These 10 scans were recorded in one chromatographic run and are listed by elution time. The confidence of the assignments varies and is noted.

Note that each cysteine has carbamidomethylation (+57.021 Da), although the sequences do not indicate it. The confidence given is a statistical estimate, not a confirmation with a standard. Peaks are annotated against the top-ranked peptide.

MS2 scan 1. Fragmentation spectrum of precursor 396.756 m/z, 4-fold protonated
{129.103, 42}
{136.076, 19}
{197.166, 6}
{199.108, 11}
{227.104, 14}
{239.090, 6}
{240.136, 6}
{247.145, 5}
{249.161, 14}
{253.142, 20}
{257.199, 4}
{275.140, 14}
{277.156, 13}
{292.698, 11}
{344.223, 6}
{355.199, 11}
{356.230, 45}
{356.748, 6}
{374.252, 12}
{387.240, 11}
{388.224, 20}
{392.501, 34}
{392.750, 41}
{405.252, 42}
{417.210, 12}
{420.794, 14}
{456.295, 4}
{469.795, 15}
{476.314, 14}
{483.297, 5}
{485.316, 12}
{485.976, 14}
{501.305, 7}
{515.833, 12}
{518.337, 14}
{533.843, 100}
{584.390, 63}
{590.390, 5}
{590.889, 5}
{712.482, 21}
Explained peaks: 129.10 y1-H2O, 136.08 Imm-Y, 199.11 int(PE-CO), 227.10 int(PE), 249.16 int(YL-CO), 257.20 int(KK), 275.14 b2-NH3, 277.16 int(YL), 292.70 y5²⁺, 355.20 int(PEK), 356.23 y9³⁺, 356.75 y6²⁺, 374.25 y3, 387.24 b3-H2O, 388.22 b3-NH3, 392.50 precursor-NH3⁴⁺, 392.75 precursor-NH3⁴⁺ 13C, 405.25 b3, 420.79 y7²⁺, 476.31 y8-H2O²⁺, 483.30 int(PEKK), 485.32 y8²⁺, 485.98 y12³⁺, 501.31 b4-NH3, 518.34 b4, 533.84 y9²⁺, 584.39 y5, 590.39 y10²⁺, 590.89 y10²⁺ 13C, 712.48 y6
Best candidate: KYLLPEKKPLARK
Confidence: 0.99
Lower-ranked matches: n/a
Share of listed intensity explained: 87%; Taxon: Homo sapiens

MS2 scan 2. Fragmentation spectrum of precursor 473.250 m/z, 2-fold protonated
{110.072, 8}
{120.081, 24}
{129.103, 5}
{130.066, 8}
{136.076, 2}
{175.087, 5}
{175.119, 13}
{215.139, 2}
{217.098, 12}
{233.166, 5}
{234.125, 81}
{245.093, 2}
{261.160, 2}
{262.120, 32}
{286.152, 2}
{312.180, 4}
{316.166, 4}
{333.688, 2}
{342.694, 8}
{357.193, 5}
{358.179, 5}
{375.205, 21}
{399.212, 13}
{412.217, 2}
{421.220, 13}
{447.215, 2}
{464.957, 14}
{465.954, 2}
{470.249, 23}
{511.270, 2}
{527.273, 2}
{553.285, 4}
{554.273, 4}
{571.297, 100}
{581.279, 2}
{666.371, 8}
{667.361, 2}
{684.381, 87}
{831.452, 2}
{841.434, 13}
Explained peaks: 110.07 Imm-H, 120.08 Imm-F, 175.12 y1, 215.14 int(LT), 233.17 int(FL-CO), 234.13 a2, 245.09 b2-NH3, 261.16 int(FL), 262.12 b2, 286.15 y5²⁺, 312.18 y2, 333.69 y6-H2O²⁺, 342.69 y6²⁺, 357.19 b3-H2O, 358.18 b3-NH3, 375.21 b3, 399.21 y3, 470.25 y4, 553.29 y5-H2O, 554.27 y5-NH3, 571.30 y5, 666.37 y6-H2O, 667.36 y6-NH3, 684.38 y6, 831.45 y7
Best candidate: NFLTASHR
Confidence: 0.99
Lower-ranked matches: n/a
Share of listed intensity explained: 84%; Taxon: Homo sapiens

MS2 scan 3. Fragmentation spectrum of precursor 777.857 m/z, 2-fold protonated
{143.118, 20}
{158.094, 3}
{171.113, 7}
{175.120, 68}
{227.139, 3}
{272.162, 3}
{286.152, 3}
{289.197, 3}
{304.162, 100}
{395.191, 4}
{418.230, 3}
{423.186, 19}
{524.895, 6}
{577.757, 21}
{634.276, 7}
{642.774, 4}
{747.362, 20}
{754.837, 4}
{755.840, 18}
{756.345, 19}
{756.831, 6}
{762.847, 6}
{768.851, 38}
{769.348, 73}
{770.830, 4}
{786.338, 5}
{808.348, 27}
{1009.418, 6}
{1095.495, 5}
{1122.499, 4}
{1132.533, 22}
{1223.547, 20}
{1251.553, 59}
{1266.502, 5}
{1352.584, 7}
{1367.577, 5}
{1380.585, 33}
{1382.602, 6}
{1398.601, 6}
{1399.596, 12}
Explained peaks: no assignments
Best candidate: unassigned

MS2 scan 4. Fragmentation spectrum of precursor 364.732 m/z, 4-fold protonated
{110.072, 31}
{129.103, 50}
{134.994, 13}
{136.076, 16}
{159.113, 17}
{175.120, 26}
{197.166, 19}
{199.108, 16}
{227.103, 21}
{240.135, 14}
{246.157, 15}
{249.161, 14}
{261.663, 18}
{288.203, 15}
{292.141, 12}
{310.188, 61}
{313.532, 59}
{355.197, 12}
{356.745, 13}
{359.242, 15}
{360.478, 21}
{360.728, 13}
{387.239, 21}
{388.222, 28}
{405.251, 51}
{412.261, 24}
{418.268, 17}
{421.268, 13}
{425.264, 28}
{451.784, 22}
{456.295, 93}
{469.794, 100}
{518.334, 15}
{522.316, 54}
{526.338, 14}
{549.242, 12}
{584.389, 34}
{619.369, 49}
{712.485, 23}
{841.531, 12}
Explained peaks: 136.08 Imm-Y, 175.12 y1, 199.11 int(PE-CO), 227.10 int(PE), 246.16 y2, 313.53 y8³⁺, 355.20 int(PEK), 356.75 y6²⁺, 359.24 y3, 360.48 precursor-NH3⁴⁺, 360.73 precursor-NH3⁴⁺ 13C, 387.24 b3-H2O, 388.22 b3-NH3, 405.25 b3, 412.26 y7-H2O²⁺, 421.27 y7²⁺, 456.30 y4, 469.79 y8²⁺, 518.33 b4, 526.34 y9²⁺, 584.39 y5, 712.49 y6, 841.53 y7
Best candidate: KYLLPEKKPLAR
Confidence: 0.99
Lower-ranked matches: n/a
Share of listed intensity explained: 59%; Taxon: Homo sapiens
Probably co-isolated: PGHQEVSVPPHLR (4+, m/z 363.95): 288.20 y2, 292.14 b3, 425.26 y3, 522.32 y4, 549.24 b5, 619.37 y5

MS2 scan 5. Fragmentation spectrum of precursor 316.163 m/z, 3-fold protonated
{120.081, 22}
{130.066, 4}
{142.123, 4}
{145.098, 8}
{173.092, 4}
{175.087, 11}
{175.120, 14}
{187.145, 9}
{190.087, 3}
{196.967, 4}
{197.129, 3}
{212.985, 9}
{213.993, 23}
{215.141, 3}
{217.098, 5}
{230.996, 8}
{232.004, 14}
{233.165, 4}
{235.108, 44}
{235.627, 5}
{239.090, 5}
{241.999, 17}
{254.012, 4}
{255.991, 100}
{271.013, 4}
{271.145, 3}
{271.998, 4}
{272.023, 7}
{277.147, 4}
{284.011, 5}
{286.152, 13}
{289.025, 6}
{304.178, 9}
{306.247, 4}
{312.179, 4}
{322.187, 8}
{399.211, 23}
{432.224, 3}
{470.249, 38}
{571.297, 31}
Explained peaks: 120.08 Imm-F, 145.10 int(TA-CO), 173.09 int(TA), 175.12 y1, 187.15 int(LT-CO), 197.13 int(LT-H2O), 215.14 int(LT), 235.11 a2, 235.63 y4²⁺, 277.15 y5-H2O²⁺, 286.15 y5²⁺, 312.18 y2, 399.21 y3, 470.25 y4, 571.30 y5
Best candidate: N[+0.9840]FLTASHR
Confidence: 0.99
Lower-ranked matches: n/a
Share of listed intensity explained: 46%; Taxon: Homo sapiens

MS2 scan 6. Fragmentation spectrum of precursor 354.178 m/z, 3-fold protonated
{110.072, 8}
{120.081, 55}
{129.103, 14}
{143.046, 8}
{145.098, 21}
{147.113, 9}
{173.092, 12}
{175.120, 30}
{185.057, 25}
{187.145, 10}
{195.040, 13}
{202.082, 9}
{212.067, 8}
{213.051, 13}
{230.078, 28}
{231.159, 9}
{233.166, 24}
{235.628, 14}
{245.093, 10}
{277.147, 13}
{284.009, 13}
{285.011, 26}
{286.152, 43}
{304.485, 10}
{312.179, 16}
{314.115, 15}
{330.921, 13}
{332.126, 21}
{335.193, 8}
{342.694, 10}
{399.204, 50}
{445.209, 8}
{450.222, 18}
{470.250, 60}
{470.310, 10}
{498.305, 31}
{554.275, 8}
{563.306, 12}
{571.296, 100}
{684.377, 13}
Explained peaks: 110.07 Imm-H, 120.08 Imm-F, 145.10 int(TA-CO), 173.09 int(TA), 175.12 y1, 202.08 a2, 212.07 b2-H2O, 213.05 b2-NH3, 230.08 b2, 235.63 y4²⁺, 277.15 y5-H2O²⁺, 286.15 y5²⁺, 312.18 y2, 342.69 y6²⁺, 470.25 y4, 554.28 y5-NH3, 571.30 y5, 684.38 y6
Best candidate: N[+0.9840]NFLTASHR
Confidence: 0.75
Lower-ranked matches: NN[+0.9840]FLTASHR (prob. 0.20)
Taxon: Homo sapiens

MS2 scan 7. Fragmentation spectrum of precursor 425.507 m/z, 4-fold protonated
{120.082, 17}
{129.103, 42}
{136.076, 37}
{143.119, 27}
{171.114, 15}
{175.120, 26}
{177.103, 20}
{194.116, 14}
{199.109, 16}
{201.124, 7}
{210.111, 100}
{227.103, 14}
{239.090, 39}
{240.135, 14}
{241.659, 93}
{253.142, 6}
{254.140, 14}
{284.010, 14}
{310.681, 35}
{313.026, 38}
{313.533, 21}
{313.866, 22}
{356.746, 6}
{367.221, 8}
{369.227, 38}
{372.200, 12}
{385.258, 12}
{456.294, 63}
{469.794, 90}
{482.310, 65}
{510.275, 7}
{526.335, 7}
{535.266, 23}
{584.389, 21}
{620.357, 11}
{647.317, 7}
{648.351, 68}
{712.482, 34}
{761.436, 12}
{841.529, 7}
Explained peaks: 136.08 Imm-Y, 175.12 y1, 313.53 y8³⁺, 313.87 y8³⁺ 13C, 356.75 y6²⁺, 456.29 y4, 469.79 y8²⁺, 526.34 y9²⁺, 584.39 y5, 712.48 y6, 841.53 y7
Best candidate: [+42.0106]-NSKYLLPEKKPLAR
Confidence: 0.90
Lower-ranked matches: n/a
Share of listed intensity explained: 30%; Taxon: Homo sapiens

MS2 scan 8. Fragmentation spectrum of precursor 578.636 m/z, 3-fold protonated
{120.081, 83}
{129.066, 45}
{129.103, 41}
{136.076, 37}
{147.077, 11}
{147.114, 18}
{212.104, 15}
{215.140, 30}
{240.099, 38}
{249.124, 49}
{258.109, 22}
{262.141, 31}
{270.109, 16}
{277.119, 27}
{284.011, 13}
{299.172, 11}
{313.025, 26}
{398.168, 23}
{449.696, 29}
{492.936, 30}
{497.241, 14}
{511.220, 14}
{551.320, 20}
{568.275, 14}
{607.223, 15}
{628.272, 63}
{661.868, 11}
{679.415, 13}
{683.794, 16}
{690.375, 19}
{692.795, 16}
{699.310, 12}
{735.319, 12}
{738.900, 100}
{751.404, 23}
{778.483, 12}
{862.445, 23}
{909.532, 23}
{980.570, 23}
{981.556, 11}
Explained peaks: 120.08 Imm-F, 129.10 y1-H2O, 147.11 y1, 240.10 b2-H2O, 258.11 b2, 270.11 int(PGD), 299.17 int(QVA), 398.17 int(QPGD), 492.94 y13³⁺, 497.24 int(PGDQV), 568.28 int(PGDQVA), 661.87 y11²⁺, 679.42 y5, 690.38 y12²⁺, 738.90 y13²⁺, 778.48 y6, 909.53 y7, 980.57 y8
Best candidate: EQPGDQVAMVEFKKK
Confidence: 0.99
Lower-ranked matches: n/a
Share of listed intensity explained: 49%; Taxon: Homo sapiens

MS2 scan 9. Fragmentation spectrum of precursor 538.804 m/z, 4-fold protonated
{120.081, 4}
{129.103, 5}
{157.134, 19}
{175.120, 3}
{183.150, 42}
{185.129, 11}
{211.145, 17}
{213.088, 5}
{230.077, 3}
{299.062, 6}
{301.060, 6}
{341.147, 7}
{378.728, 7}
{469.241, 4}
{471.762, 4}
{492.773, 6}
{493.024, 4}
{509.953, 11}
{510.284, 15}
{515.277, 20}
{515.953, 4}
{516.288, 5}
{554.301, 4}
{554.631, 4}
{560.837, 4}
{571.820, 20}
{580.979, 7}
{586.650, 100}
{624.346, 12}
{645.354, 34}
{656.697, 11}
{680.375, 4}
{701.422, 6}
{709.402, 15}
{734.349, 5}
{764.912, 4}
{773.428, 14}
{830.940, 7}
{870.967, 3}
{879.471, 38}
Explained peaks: 120.08 Imm-F, 157.13 a2, 175.12 y1, 183.15 int(PL-CO), 185.13 b2, 211.15 int(PL), 213.09 int(PD), 341.15 int(PDQ), 378.73 y6²⁺, 469.24 int(PDQK), 471.76 y8²⁺, 492.77 y17⁴⁺, 493.02 y17⁴⁺ 13C, 515.28 y9²⁺, 515.95 y13³⁺, 516.29 y13³⁺ 13C, 554.30 y14³⁺, 554.63 y14³⁺ 13C, 571.82 y10²⁺, 586.65 y15³⁺, 624.35 y16³⁺, 645.35 y11²⁺, 656.70 y17³⁺, 680.38 y18³⁺, 709.40 y12²⁺, 764.91 y13-NH3²⁺, 773.43 y13²⁺, 830.94 y14²⁺, 879.47 y15²⁺
Best candidate: LAPLPDQKFLSGEPLRTNR
Confidence: 0.99
Lower-ranked matches: n/a
Share of listed intensity explained: 86%; Taxon: Homo sapiens

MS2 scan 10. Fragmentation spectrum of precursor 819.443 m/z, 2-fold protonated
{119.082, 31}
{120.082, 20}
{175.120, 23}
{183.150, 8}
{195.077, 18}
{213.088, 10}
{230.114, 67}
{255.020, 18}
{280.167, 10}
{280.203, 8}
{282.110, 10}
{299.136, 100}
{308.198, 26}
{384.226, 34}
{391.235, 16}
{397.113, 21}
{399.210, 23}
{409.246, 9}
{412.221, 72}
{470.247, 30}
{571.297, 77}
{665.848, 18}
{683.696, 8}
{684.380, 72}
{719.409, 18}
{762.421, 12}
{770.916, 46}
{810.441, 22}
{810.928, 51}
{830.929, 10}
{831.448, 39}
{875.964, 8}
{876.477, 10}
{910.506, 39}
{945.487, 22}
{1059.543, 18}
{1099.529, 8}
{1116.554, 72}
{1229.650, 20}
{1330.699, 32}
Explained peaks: 120.08 Imm-F, 175.12 y1, 280.20 a3, 308.20 b3, 391.24 b4-H2O, 399.21 y3, 409.25 b4, 470.25 y4, 571.30 y5, 665.85 y12²⁺, 684.38 y6, 770.92 y14²⁺, 810.44 precursor-H2O²⁺, 810.93 precursor-NH3²⁺, 831.45 y7, 945.49 y8, 1059.54 y9, 1099.53 y10-NH3, 1116.55 y10, 1229.65 y11, 1330.70 y12
Best candidate: PPITLGNNFLTASHR
Confidence: 0.99
Lower-ranked matches: n/a
Share of listed intensity explained: 56%; Taxon: Homo sapiens

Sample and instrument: The sample material stems from Homo sapiens. Fragmented by HCD.